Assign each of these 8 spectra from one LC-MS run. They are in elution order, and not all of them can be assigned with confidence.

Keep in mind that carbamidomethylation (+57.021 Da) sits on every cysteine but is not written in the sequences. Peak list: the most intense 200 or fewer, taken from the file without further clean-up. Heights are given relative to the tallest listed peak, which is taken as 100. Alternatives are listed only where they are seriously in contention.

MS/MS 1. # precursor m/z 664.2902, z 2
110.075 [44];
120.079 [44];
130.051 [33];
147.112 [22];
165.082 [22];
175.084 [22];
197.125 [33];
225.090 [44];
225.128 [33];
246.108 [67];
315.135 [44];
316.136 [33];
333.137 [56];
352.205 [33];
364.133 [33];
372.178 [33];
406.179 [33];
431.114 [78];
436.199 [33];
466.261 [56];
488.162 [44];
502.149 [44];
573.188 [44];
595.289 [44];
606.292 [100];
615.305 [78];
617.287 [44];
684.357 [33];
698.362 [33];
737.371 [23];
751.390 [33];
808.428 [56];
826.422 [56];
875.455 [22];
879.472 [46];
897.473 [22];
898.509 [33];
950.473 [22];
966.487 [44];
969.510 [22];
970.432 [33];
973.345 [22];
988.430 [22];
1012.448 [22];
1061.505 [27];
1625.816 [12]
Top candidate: QLLEEAAAASASS[Phospho]
Posterior probability: 60%
Alternative assignments: QLLEEAAAASAS[Phospho]S - 30%; QLLEEAAAAS[Phospho]ASS - 5%
Explained peaks (top candidate): 246.108 y3-H3PO4+; 333.137 y4-H3PO4+; 431.114 y4+; 466.261 b4-H2O+; 502.149 y5+; 573.188 y6+; 615.305 parent-H3PO4++; 617.287 y8-H3PO4+; 684.357 b6+; 737.371 b7-H2O+; 808.428 b8-H2O+; 826.422 b8+; 879.472 b9-H2O+; 897.473 b9+; 966.487 b10-H2O+; 973.345 y10+

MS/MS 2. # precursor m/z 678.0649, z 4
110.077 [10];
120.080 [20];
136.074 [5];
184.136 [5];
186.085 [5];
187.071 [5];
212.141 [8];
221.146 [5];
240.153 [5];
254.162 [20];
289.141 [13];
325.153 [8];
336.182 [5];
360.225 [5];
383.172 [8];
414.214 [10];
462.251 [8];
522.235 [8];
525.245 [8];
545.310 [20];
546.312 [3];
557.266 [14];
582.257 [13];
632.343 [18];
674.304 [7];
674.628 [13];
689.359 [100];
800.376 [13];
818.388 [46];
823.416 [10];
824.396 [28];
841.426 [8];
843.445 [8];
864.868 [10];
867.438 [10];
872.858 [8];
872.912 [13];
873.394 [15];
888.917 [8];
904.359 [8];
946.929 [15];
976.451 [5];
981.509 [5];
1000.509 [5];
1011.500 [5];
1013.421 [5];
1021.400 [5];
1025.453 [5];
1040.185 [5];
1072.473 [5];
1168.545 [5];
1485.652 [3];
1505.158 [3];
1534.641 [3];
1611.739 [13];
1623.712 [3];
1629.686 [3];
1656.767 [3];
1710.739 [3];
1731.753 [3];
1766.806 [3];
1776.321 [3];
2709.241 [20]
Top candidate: RPRS[Phospho]PDDDRGLDLGNFEGSANAAAK
Posterior probability: 90%
Alternative assignments: n/a
Explained peaks: 120.080 F immonium; 187.071 internal EG; 254.162 b2+; 336.182 y8-H2O++; 360.225 y4+; 525.245 b13+++; 545.310 y6+; 546.312 y6+ M+1; 582.257 b15+++; 632.343 y7+; 674.304 b5+; 689.359 y8+; 800.376 y9-H2O+; 818.388 y9+; 904.359 b7+; 2709.241 parent+

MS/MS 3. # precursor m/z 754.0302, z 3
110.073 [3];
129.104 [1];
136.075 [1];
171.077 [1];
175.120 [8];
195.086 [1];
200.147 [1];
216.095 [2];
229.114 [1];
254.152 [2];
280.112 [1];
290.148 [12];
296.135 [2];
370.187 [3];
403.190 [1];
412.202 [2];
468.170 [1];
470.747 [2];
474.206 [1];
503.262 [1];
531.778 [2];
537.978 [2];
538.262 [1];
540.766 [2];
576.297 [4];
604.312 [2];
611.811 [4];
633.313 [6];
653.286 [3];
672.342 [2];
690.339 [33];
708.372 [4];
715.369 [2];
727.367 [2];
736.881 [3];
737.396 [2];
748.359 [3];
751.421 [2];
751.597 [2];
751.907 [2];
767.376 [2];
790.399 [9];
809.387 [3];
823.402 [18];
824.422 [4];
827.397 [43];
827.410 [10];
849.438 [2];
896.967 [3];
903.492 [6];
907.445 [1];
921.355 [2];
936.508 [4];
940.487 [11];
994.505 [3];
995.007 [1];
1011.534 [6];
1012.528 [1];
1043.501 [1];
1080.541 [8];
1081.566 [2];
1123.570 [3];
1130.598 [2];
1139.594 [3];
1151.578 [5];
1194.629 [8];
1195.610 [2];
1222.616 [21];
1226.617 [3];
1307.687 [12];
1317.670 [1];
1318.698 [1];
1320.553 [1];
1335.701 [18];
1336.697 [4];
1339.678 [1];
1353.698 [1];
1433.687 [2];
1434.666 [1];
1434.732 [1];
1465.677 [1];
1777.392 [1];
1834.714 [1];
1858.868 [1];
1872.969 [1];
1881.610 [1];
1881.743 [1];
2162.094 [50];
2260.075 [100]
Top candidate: S[Phospho]GSRPQLDLSGAAIHGTLEDR
Posterior probability: 75%
Alternative assignments: SGS[Phospho]RPQLDLSGAAIHGTLEDR - 25%
Explained peaks (top candidate): 110.073 H immonium; 175.120 y1+; 290.148 y2+; 296.135 internal HGT; 370.187 b4-H3PO4+; 412.202 b8-H3PO4++; 468.170 b4+; 470.747 y8++; 540.766 b11-H3PO4++; 576.297 b12-H3PO4++; 611.811 b13-H3PO4++; 633.313 y5+; 672.342 y6-H2O+; 690.339 y6+; 708.372 b7-H3PO4+; 736.881 b15-H3PO4++; 748.359 parent-NH3+++; 809.387 y7-H2O+; 823.402 b8-H3PO4+; 827.397 y7+; 896.967 y17++; 936.508 b9-H3PO4+; 940.487 y8+; 994.505 y9-NH3+; 1011.534 y9+; 1012.528 y9+ M+1; 1043.501 b20++; 1080.541 b11-H3PO4+; 1139.594 y11+; 1151.578 b12-H3PO4+; 1222.616 b13-H3PO4+; 1226.617 y12+; 1335.701 b14-H3PO4+; 1336.697 b14-H3PO4+ M+1; 1339.678 y13+; 1433.687 b14+; 1872.969 b19-H3PO4+; 2260.075 parent+

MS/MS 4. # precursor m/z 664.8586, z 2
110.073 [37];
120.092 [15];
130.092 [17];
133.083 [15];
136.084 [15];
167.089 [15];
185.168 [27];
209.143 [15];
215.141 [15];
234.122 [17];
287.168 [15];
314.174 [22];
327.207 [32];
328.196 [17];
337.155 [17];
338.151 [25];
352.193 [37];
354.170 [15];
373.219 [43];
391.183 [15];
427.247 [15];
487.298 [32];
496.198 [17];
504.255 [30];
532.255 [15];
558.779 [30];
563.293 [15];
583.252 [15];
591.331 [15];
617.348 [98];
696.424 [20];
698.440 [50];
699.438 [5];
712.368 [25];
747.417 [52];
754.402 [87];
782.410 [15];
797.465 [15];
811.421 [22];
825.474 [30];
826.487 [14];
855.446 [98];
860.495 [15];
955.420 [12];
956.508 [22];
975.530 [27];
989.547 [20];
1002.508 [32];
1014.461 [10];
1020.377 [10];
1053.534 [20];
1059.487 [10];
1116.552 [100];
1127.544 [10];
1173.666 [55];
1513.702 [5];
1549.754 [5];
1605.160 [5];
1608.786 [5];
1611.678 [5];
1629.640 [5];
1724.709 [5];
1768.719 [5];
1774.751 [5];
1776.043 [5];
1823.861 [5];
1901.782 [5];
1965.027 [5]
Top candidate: LVNFTHIMPTR
Posterior probability: 50%
Alternative assignments: LVNFTHLMPTR - 50%
Explained peaks (top candidate): 110.073 H immonium; 185.168 a2+; 327.207 b3+; 373.219 y3+; 504.255 y4+; 558.779 y9++; 617.348 y5+; 712.368 b6+; 754.402 y6+; 797.465 a7+; 825.474 b7+; 855.446 y7+; 956.508 b8+; 1002.508 y8+; 1053.534 b9+; 1116.552 y9+

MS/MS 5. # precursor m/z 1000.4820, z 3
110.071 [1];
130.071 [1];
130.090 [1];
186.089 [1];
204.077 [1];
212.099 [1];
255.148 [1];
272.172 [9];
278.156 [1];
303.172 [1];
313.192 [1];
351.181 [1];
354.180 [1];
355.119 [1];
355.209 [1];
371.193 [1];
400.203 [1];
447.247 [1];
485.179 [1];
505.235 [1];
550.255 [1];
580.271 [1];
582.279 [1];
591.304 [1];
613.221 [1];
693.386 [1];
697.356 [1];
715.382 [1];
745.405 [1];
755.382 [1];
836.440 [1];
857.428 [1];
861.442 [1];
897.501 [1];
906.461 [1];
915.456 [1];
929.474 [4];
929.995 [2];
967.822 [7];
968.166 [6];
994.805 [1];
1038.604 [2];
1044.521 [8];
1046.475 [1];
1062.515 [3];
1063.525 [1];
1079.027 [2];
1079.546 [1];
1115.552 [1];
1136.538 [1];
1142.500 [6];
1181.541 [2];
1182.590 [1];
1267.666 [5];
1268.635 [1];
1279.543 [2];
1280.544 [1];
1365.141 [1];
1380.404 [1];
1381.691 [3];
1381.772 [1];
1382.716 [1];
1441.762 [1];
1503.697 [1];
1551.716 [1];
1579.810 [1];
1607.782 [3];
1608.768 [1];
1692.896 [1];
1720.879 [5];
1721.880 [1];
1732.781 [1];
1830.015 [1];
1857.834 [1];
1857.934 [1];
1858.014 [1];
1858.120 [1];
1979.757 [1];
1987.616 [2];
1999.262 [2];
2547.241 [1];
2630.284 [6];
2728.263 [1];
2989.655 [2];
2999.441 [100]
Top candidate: LRESQTPLLGGDNPELHPSDFSGVT[Phospho]PR
Posterior probability: 65%
Alternative assignments: LRESQTPLLGGDNPELHPSDFS[Phospho]GVTPR - 20%
Explained peaks (top candidate): 110.071 H immonium; 255.148 y2-NH3+; 272.172 y2+; 355.209 y3-H3PO4+; 697.356 b6-H2O+; 715.382 b6+; 745.405 y7-H3PO4+; 929.474 b17++; 967.822 parent-H3PO4+++; 994.805 parent-NH3+++; 1038.604 b9+; 1044.521 y10-H3PO4+; 1079.027 b20++; 1142.500 y10+; 1267.666 b12+; 1279.543 y11+; 1280.544 y11+ M+1; 1381.691 b13+; 1579.810 a15+; 1607.782 b15+; 1692.896 a16+; 1720.879 b16+; 1721.880 b16+ M+1; 1732.781 y15+; 1857.934 b17+; 2547.241 b24+; 2630.284 b25-H3PO4+; 2728.263 b25+; 2999.441 parent+

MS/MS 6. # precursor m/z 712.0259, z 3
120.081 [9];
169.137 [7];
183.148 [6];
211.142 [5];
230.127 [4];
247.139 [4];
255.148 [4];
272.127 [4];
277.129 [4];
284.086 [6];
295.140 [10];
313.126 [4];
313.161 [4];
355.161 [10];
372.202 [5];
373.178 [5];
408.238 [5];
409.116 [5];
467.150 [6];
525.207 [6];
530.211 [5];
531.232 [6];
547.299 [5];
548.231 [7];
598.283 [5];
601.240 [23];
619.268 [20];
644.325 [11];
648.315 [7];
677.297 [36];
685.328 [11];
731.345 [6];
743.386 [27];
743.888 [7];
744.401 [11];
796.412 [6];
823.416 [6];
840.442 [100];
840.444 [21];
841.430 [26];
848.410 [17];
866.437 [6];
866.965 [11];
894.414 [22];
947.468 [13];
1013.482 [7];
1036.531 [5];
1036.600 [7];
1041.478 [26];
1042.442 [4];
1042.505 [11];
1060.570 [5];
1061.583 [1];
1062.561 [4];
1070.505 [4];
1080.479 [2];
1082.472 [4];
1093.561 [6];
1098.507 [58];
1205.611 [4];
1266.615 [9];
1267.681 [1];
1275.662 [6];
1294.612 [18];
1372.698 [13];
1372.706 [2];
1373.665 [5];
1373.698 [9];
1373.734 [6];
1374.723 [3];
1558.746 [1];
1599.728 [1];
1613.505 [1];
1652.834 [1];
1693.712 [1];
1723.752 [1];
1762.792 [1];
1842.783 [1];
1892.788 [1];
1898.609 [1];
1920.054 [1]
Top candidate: RVCIDSYFGPVPPLCTPR
Posterior probability: 90%
Alternative assignments: n/a
Explained peaks: 120.081 F immonium; 183.148 internal PL-CO; 211.142 internal PL; 255.148 y2-NH3+; 372.202 y6++; 547.299 y10++; 598.283 b10++; 644.325 b5+; 731.345 b6+; 743.386 y6+; 823.416 y7-NH3+; 840.442 y7+; 894.414 b7+; 1013.482 a8+; 1041.478 b8+; 1070.505 a9+; 1080.479 b9-H2O+; 1093.561 y10+; 1098.507 b9+; 1294.612 b11+; 1373.665 b12-H2O+

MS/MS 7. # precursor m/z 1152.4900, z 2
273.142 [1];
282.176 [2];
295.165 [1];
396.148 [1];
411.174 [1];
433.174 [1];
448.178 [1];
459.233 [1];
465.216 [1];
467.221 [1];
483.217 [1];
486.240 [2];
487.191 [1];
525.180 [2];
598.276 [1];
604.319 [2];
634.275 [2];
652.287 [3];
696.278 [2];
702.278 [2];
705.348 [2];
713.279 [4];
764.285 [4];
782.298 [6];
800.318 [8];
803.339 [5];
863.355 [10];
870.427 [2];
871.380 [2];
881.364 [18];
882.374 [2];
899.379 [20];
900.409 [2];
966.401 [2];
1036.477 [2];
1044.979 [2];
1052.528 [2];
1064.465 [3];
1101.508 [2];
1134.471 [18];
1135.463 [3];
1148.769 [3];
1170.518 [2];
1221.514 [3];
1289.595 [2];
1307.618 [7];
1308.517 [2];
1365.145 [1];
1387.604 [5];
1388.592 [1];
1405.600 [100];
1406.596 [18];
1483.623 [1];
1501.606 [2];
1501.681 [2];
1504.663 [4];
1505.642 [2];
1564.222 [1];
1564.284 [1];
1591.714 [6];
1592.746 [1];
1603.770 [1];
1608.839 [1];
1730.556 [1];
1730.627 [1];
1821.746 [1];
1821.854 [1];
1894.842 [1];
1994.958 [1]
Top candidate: STFFDDSVPSSPAYTSGFS[Phospho]PK
Posterior probability: 75%
Alternative assignments: STFFDDSVPSSPAYTS[Phospho]GFSPK - 10%
Explained peaks (top candidate): 465.216 b4-H2O+; 483.217 b4+; 604.319 y6-H3PO4+; 702.278 y6+; 705.348 y7-H3PO4+; 713.279 b6+; 782.298 b7-H2O+; 800.318 b7+; 803.339 y7+; 871.380 a8+; 881.364 b8-H2O+; 882.374 b8-H2O+ M+1; 899.379 b8+; 966.401 y8+; 1134.471 y10+; 1221.514 y11+; 1307.618 y13-H3PO4+; 1387.604 y13-H2O+; 1405.600 y13+; 1406.596 y13+ M+1; 1483.623 b14-H2O+; 1504.663 y14+; 1591.714 y15+; 1821.746 y17+

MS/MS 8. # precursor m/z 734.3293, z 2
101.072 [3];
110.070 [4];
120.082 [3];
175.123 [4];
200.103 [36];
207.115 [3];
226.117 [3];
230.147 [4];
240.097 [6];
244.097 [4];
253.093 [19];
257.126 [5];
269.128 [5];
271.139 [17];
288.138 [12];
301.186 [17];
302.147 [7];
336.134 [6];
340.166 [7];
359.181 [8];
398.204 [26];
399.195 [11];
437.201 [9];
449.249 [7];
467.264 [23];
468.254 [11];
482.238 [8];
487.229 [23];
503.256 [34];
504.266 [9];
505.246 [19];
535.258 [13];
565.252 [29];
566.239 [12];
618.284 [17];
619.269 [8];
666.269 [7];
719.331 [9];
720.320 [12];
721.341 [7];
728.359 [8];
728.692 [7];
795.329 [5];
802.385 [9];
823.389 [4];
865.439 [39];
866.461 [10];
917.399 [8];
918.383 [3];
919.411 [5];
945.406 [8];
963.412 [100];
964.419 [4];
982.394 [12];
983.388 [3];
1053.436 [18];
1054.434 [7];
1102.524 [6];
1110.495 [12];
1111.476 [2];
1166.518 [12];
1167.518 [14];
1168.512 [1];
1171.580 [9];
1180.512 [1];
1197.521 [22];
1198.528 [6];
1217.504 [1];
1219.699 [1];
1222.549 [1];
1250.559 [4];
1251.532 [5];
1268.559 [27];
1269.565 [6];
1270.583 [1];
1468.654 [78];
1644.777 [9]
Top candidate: AQASFPAETPS[Phospho]PGK
Posterior probability: 90%
Alternative assignments: AQASFPAET[Phospho]PSPGK - 10%
Explained peaks (top candidate): 101.072 Q immonium; 120.082 F immonium; 200.103 b2+; 271.139 b3+; 301.186 y3+; 340.166 b4-H2O+; 467.264 y5-H3PO4+; 487.229 b5-H2O+; 505.246 b5+; 795.329 y7+; 802.385 b8+; 865.439 y9-H3PO4+; 945.406 y9-H2O+; 963.412 y9+; 964.419 y9+ M+1; 1110.495 y10+; 1180.512 y11-NH3+; 1197.521 y11+; 1198.528 y11+ M+1; 1250.559 y12-H2O+; 1251.532 y12-NH3+; 1268.559 y12+; 1269.565 y12+ M+1

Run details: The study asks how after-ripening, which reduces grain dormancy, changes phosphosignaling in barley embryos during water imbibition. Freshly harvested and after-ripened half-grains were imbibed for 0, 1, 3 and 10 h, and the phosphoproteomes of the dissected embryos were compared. Sample details: organism: Hordeum vulgare; strain: Golden Promise; material: embryo; extract: phosphopeptide enrichment (HAMMOC, titania). For digestion, trypsin was used. The instrument used was TripleTOF 5600.